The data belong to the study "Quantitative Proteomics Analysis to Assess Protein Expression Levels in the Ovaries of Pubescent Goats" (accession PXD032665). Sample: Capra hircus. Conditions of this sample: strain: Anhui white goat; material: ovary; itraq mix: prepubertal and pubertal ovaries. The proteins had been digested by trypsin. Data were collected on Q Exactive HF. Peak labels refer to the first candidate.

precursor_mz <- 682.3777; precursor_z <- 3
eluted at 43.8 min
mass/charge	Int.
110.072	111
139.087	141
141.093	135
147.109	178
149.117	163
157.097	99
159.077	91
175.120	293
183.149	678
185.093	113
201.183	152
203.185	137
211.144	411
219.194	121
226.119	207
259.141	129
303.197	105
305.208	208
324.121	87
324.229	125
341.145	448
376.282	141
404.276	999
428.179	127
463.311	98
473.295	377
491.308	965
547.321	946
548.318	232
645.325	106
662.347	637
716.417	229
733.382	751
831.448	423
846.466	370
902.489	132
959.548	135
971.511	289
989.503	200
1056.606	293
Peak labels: y_1 +R at 175.120 | y_5 at 547.321 | y_6 +N[+0.9840] at 662.347 | y_7 +A at 733.382 | y_8 +L at 846.466 | y_9 +L at 959.548 | y_10 +P at 1056.606 | b_1 +[+304.2054]-V at 404.276 | b_2 +S at 491.308 | b_4 +PQ at 716.417 | b_5 +D at 831.448 | b_6 +A at 902.489 | b_7 +S at 989.503 | y_2-NH3 at 259.141 | y_6-NH3 at 645.325 | b_2-H2O at 473.295 | b_7-H2O at 971.511 | a_1 at 376.282 | a_2 at 463.311 | int. SP-CO at 157.097 | int. AS at 159.077 | int. PL-CO at 183.149 | int. SP at 185.093 | int. PL at 211.144 | int. PQ at 226.119 | int. PLL at 324.229 | int. PQD at 341.145 | int. SPQD at 428.179
Best match: [+304.2054]-VSPQDASPLLAN[+0.9840]GTLTR (99%)
Modifications: an iTRAQ 8-plex tag on the N-terminus and deamidation on N12; Share of listed intensity explained: 85%; Backbone bonds with an ion: 12 of 16; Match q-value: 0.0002; Residues whose order the peaks leave open: P3-Q4, G13-T16